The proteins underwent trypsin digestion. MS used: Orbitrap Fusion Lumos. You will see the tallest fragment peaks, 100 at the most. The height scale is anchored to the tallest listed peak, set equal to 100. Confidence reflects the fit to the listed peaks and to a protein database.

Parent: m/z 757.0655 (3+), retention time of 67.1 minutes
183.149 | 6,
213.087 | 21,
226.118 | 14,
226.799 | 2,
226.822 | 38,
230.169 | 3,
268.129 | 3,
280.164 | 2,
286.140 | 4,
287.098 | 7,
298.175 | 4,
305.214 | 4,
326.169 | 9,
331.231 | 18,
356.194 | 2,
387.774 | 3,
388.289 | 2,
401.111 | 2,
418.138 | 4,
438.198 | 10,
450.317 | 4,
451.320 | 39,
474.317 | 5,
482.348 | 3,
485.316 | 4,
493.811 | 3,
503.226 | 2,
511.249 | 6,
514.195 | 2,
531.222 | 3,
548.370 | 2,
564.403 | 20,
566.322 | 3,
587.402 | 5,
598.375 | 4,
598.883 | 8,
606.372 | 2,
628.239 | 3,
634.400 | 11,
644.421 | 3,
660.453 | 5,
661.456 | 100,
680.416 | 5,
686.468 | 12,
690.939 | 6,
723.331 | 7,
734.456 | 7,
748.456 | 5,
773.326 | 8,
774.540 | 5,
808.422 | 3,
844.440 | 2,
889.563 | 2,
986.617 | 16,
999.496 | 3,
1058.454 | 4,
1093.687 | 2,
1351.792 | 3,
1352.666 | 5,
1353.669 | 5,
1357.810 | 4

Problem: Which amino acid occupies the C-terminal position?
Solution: K (lysine).

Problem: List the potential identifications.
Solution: NGDMLNQPSTPQPDIPLK[+304.2071]
Assignment confidence: 99%
Not ruled out: none found

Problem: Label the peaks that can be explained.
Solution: 661.456 is y3, 451.320 is y1, 213.087 is int(PD), 564.403 is y2, 331.231 is y3(2+), 986.617 is y6, 226.118 is int(QP), 438.198 is int(PQPD), 326.169 is int(PDI), 773.326 is b7, 287.098 is b3, 511.249 is int(PSTPQ), 774.540 is y4, 305.214 is cleaved tag, 418.138 is b4, 286.140 is int(PST), 1058.454 is b10, 268.129 is int(PST-18), 531.222 is b5, 493.811 is y6(2+), 628.239 is b6-17, 387.774 is y4(2+), 503.226 is a5, 606.372 is y8(2+), 401.111 is b4-17, 514.195 is b5-17, 889.563 is y5, 356.194 is int(LNQ)